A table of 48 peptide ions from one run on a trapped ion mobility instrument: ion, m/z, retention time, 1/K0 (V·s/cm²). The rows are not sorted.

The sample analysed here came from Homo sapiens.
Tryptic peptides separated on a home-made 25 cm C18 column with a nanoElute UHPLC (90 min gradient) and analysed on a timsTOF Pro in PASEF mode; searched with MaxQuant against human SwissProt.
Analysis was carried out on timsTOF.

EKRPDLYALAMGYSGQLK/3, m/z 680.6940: 56.7 min, 1/K0 0.895
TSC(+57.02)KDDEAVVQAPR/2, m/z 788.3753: 11.9 min, 1/K0 1.019
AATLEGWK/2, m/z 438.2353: 27.0 min, 1/K0 0.792
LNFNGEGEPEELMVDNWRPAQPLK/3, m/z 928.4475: 68.6 min, 1/K0 1.044
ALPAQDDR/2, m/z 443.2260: 10.3 min, 1/K0 0.808
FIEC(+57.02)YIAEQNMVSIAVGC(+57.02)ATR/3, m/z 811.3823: 77.5 min, 1/K0 0.948
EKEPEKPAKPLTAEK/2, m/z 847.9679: 7.1 min, 1/K0 1.089
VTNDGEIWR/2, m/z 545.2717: 26.6 min, 1/K0 0.869
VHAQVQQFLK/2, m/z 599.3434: 25.8 min, 1/K0 0.944
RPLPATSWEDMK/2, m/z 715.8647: 33.0 min, 1/K0 1.012
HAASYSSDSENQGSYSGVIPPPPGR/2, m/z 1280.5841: 31.7 min, 1/K0 1.298
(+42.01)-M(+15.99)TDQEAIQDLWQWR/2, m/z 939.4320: 70.2 min, 1/K0 1.121
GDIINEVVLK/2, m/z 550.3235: 51.4 min, 1/K0 0.897
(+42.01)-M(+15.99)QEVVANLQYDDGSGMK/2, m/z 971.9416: 27.6 min, 1/K0 1.156
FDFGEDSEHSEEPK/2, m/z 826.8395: 24.8 min, 1/K0 1.087
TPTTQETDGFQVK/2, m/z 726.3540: 23.6 min, 1/K0 1.014
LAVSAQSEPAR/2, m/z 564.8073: 13.8 min, 1/K0 0.887
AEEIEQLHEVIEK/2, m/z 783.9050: 36.9 min, 1/K0 1.074
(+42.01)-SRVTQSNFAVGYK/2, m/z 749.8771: 31.0 min, 1/K0 1.068
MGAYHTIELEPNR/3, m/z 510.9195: 30.2 min, 1/K0 0.812
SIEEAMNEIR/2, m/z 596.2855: 37.9 min, 1/K0 0.911
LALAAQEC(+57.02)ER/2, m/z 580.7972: 19.7 min, 1/K0 0.905
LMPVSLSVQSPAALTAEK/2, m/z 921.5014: 63.0 min, 1/K0 1.150
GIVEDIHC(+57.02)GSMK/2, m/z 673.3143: 25.2 min, 1/K0 0.975
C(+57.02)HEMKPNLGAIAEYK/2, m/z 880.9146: 30.9 min, 1/K0 1.125
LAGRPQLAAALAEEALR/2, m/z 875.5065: 57.6 min, 1/K0 1.159
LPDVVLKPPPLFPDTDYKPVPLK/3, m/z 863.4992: 73.7 min, 1/K0 1.016
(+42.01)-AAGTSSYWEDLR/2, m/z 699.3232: 59.8 min, 1/K0 1.038
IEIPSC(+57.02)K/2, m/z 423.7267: 21.5 min, 1/K0 0.774
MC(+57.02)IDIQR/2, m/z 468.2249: 28.3 min, 1/K0 0.827
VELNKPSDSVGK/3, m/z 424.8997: 11.5 min, 1/K0 0.791
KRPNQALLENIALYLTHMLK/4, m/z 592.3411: 83.6 min, 1/K0 0.902
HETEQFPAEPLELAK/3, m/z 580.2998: 45.9 min, 1/K0 0.886
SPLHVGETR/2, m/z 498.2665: 9.9 min, 1/K0 0.855
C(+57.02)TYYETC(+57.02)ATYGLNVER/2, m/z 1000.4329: 43.1 min, 1/K0 1.157
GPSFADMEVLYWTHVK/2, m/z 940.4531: 75.6 min, 1/K0 1.229
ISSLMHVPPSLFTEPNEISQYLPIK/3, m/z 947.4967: 83.8 min, 1/K0 1.015
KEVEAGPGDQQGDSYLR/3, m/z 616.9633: 17.9 min, 1/K0 0.842
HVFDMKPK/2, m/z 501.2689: 11.2 min, 1/K0 0.878
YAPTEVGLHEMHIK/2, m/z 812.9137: 31.6 min, 1/K0 1.135
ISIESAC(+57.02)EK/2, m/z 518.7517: 17.2 min, 1/K0 0.848
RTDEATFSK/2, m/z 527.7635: 7.4 min, 1/K0 0.863
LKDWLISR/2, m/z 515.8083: 36.2 min, 1/K0 0.897
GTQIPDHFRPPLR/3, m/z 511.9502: 31.4 min, 1/K0 0.866
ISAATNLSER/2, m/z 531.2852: 15.4 min, 1/K0 0.864
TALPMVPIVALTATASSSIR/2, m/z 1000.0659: 87.4 min, 1/K0 1.264
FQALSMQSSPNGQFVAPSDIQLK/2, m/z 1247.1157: 66.8 min, 1/K0 1.316
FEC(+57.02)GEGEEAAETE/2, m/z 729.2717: 18.6 min, 1/K0 0.972